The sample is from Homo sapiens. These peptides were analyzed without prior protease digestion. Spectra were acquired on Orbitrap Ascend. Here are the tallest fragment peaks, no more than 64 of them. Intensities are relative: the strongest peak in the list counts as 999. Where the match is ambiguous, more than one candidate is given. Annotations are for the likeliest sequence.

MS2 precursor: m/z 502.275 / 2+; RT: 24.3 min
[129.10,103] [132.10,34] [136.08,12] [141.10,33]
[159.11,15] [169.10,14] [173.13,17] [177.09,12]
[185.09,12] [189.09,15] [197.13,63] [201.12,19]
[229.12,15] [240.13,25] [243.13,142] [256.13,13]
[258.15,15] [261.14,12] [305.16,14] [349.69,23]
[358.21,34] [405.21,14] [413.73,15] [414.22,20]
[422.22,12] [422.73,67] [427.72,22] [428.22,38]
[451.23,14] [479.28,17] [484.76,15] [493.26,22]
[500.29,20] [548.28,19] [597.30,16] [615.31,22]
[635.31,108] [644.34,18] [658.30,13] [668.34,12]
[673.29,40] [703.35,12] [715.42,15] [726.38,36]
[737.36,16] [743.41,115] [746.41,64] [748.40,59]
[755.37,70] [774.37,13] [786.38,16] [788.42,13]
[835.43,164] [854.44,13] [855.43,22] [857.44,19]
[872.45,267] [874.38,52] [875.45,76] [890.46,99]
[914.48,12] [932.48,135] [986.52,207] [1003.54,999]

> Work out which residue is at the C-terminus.
Leucine or isoleucine [L/I].

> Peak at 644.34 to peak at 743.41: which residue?
Spacing 99.07 -> valine (V), residue mass 99.07.

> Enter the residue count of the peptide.
9 amino acid residues.

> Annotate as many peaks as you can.
132.10 y1; 261.14 y2; 746.41 y7; 875.45 y8; 258.15 b2; 500.29 b4; 644.34 b6; 743.41 b7; 872.45 b8; 243.13 y2-H2O; 857.44 y8-H2O; 240.13 b2-H2O; 726.38 b7-NH3; 854.44 b8-H2O; 855.43 b8-NH3; 427.72 b8-H2O^2; 428.22 b8-NH3^2; 715.42 a7; 1003.54 precursor

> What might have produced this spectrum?
KENKGSVEI, almost certain

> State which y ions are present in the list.
y1, y2, y7 and y8.

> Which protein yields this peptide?
E3 ubiquitin-protein ligase RNF187 (RNF187, Q5TA31), residues 130 to 138.